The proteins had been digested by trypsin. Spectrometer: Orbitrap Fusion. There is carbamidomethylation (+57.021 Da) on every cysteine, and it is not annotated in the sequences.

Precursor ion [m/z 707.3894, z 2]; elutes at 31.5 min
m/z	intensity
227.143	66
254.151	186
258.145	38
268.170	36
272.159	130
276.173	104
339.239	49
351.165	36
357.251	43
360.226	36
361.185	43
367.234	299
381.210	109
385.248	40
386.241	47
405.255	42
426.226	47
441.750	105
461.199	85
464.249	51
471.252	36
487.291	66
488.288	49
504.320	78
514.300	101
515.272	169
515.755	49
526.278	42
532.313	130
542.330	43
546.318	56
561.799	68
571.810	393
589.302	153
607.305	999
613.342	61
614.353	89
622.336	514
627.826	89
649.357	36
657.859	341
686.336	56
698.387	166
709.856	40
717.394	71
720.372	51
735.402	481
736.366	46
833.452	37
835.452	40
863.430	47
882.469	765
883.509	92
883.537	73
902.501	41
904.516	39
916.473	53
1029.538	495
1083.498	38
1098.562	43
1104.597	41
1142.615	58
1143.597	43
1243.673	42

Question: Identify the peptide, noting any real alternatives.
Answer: VATLFFKPEAYK (confident)

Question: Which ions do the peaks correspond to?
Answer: b3-H2O at 254.151, b3 at 272.159, a4 at 357.251, b4-H2O at 367.234, y3 at 381.210, b4 at 385.248, internal-PEAY at 461.199, a5 at 504.320, b5-H2O at 514.300, y8^2 at 515.272, b5 at 532.313, y9^2 at 571.810, y5-H2O at 589.302, y5 at 607.305, y10-H2O^2 at 613.342, y10^2 at 622.336, y11-NH3^2 at 649.357, y11^2 at 657.859, prec-H2O^2 at 698.387, y6-H2O at 717.394, y6 at 735.402, y7 at 882.469, b8 at 904.516, y8 at 1029.538, b10 at 1104.597, y9 at 1142.615, y10 at 1243.673

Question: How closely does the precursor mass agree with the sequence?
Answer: Theory gives m/z 707.3925; the error is then -4.3 ppm.